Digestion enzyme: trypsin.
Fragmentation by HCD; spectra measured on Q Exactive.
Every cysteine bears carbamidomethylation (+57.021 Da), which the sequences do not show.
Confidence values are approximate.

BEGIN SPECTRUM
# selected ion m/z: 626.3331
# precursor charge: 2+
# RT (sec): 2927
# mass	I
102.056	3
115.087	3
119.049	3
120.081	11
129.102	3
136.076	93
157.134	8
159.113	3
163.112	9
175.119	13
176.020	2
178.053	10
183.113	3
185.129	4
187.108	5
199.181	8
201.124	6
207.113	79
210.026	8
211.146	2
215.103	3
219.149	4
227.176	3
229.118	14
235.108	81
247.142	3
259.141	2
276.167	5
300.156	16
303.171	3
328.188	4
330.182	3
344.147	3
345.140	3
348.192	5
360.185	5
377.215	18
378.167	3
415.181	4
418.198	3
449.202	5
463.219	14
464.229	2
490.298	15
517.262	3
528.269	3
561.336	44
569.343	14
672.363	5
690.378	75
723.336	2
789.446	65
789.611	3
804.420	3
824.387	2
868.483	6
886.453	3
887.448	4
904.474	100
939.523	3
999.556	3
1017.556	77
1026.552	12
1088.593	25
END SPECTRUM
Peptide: YALDVEAITTR, probability 0.99
Chemical formula: C55H90N14O19 | Precursor mass error: +0.8 ppm | Matched intensity: 84% | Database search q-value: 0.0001 | Measured neutral mass: 1250.652 Da | Order not fixed by the main ion series: none
Marked peaks:
102.06  E immonium
136.08  Y immonium
157.13  internal AL-CO
175.12  y1
185.13  internal AL
187.11  internal DV-CO
201.12  internal LD-CO
207.11  a2
215.10  internal DV
229.12  internal LD
235.11  b2
259.14  y2-NH3
276.17  y2
300.16  internal ALD
328.19  internal LDV
330.18  b3-H2O
344.15  internal DVE
348.19  b3
360.19  y3-NH3
377.22  y3
415.18  internal DVEA
463.22  b4
490.30  y4
561.34  y5
672.36  y6-H2O
690.38  y6
789.45  y7
887.45  y8-NH3
904.47  y8
999.56  y9-H2O
1017.56  y9
1088.59  y10